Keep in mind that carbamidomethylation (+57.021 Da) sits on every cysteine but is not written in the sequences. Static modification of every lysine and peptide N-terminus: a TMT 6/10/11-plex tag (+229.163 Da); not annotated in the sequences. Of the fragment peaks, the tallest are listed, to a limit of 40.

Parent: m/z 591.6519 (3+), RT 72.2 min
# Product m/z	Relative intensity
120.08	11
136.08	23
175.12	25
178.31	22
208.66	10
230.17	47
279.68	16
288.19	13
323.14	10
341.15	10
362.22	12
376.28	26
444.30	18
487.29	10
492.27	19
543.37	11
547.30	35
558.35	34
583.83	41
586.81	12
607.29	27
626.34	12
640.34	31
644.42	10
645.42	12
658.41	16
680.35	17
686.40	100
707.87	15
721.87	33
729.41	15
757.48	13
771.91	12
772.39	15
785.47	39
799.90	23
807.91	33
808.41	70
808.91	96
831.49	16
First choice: FDDKEWYVGR
How sure: 99%
Modifications: only the fixed ones
Elemental formula: C77[13C]8H123N17[15N]2O22
Theoretical neutral mass: 1771.9299 Da
Precursor mass error: +2.2 ppm
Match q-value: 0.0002
Species: Arabidopsis thaliana
Measured neutral mass: 1771.934 Da
Ion assignments:
m/z 120.08: Imm-F
m/z 136.08: Imm-Y
m/z 175.12: y1
m/z 230.17: intact tag
m/z 492.27: b2
m/z 547.30: b5++
m/z 583.83: y7++
m/z 607.29: b3
m/z 640.34: b6++
m/z 680.35: y5
m/z 721.87: b7++

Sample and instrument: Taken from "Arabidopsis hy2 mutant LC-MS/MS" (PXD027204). The sample under study is from Arabidopsis thaliana. Sample conditions: strain: Col-4; material: seedlings; genotype: wild type; medium: half-strength Murashige and Skoog, 1% sucrose, agar; fraction: 5. Proteolysis was carried out with trypsin. The instrument in this experiment was Orbitrap Fusion Lumos; ions were fragmented by HCD.